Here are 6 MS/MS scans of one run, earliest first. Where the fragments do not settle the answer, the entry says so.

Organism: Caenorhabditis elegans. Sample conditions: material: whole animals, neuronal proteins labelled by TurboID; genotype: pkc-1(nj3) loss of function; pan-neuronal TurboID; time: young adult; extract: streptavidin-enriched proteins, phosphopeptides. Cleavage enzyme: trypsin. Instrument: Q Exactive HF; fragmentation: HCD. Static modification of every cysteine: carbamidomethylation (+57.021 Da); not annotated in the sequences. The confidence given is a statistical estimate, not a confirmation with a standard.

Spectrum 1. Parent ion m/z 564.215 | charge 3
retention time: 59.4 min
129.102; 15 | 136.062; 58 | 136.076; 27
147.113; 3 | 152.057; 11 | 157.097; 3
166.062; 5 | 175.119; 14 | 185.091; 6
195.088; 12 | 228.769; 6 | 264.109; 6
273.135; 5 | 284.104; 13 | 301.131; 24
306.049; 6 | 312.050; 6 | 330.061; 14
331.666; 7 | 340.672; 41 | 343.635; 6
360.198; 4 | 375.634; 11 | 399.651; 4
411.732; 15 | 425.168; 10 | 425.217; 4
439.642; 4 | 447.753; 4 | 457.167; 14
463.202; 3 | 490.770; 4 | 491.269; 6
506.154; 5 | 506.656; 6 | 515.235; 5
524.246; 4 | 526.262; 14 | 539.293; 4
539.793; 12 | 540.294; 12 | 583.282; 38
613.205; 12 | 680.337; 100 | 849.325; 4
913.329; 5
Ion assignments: y1 = 175.119 | y3 = 425.217 | y4 = 526.262 | y5 = 583.282 | y6 = 680.337 | y6²⁺ = 340.672 | b2 = 301.131 | b8²⁺ = 506.154 | y6-H2O²⁺ = 331.666 | b7-H3PO4²⁺ = 399.651 | b7-H2O²⁺ = 439.642 | b8-H3PO4 = 913.329 | b8-H3PO4²⁺ = 457.167 | a2 = 273.135 | HG internal = 195.088 | imm(Y) = 136.076 | b8²⁺ isotope = 506.656
Match: YHGHS[Phospho]M[Oxidation]SDPGTSYR
Probability correct: 55%
Close rivals: YHGHSM[Oxidation]S[Phospho]DPGTSYR (prob. 40%)

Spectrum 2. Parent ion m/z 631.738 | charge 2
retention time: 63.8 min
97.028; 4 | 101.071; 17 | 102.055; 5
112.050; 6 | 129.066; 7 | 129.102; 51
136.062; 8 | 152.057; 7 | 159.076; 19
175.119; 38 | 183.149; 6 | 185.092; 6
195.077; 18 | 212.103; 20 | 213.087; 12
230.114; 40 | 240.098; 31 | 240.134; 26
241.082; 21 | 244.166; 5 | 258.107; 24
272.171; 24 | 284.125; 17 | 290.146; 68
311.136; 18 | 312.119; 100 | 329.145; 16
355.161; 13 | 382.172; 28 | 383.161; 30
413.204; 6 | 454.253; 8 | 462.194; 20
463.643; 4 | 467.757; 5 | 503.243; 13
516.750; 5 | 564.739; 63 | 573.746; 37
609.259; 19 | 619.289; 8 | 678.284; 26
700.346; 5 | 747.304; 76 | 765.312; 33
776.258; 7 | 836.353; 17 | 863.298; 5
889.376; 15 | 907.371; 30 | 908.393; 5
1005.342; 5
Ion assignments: y1 = 175.119 | y2 = 290.146 | y4 = 462.194 | y5 = 609.259 | y6 = 776.258 | y7 = 863.298 | b2 = 258.107 | b3 = 329.145 | y6-H3PO4 = 678.284 | y7-H3PO4 = 765.312 | y8-H3PO4 = 836.353 | b2-H2O = 240.098 | b2-NH3 = 241.082 | b3-H2O = 311.136 | b3-NH3 = 312.119 | b4-H2O = 382.172 | b4-NH3 = 383.161 | a1 = 101.071 | a2 = 230.114 | AS internal = 159.076 | imm(E) = 102.055
Match: QEAASS[Phospho]FGDDR
Probability correct: 98%
Close rivals: none
Share of listed intensity explained: 53%
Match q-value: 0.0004

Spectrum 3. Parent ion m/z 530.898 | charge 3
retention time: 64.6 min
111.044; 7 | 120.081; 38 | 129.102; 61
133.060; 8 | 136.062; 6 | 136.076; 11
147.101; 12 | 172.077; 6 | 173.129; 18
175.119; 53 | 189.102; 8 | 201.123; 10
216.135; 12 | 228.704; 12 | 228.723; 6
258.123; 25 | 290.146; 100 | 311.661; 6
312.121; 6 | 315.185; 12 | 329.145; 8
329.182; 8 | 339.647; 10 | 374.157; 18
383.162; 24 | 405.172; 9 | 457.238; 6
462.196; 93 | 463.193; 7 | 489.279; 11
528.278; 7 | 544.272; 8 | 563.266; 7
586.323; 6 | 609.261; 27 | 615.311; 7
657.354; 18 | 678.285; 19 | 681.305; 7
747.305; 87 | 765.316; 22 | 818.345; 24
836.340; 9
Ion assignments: y1 = 175.119 | y2 = 290.146 | y3 = 405.172 | y4 = 462.196 | y5 = 609.261 | b2 = 201.123 | b5 = 586.323 | b6 = 657.354 | b6²⁺ = 329.182 | y6-H3PO4 = 678.285 | y6-H3PO4²⁺ = 339.647 | y7-H3PO4 = 765.316 | y7-H3PO4²⁺ = 383.162 | a2 = 173.129 | SK internal = 216.135 | QEA internal = 329.145 | KQEA internal = 457.238 | imm(F) = 120.081
Match: LSKQEAASS[Phospho]FGDDR
Probability correct: 95%
Close rivals: none
Share of listed intensity explained: 56%

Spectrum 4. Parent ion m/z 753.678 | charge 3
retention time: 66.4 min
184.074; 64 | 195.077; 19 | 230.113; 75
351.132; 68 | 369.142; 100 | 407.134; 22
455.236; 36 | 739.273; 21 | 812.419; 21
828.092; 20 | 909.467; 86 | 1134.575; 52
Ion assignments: y8 = 812.419 | y9 = 909.467 | y9²⁺ = 455.236 | y12 = 1134.575 | b2 = 230.113
Match: TQES[Phospho]QVDEKPGAPPAPEAAEK
Probability correct: 60%
Close rivals: none

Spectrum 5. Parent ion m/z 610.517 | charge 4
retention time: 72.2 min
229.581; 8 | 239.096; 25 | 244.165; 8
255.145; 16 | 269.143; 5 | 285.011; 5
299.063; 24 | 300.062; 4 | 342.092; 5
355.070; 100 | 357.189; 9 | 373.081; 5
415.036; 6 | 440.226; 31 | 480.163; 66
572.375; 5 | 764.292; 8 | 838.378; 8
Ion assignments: y2 = 244.165 | y5 = 572.375 | y14²⁺ = 838.378 | b3 = 357.189 | b6 = 764.292 | b4-H3PO4 = 440.226 | b5-H3PO4²⁺ = 269.143
Match: RAET[Phospho]PEEEDDEEEEVVKTPK
Probability correct: 90%
Close rivals: none
Share of listed intensity explained: 22%
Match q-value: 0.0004

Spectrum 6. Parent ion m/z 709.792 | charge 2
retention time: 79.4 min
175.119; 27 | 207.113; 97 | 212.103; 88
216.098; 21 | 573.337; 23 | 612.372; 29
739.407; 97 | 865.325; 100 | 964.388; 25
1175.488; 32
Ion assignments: y1 = 175.119 | y6 = 865.325 | y7 = 964.388 | y9 = 1175.488 | a2 = 216.098
Match: NEPNVSY[Phospho]ICSR
Probability correct: 80%
Close rivals: NEPNVSYICS[Phospho]R (prob. 5%)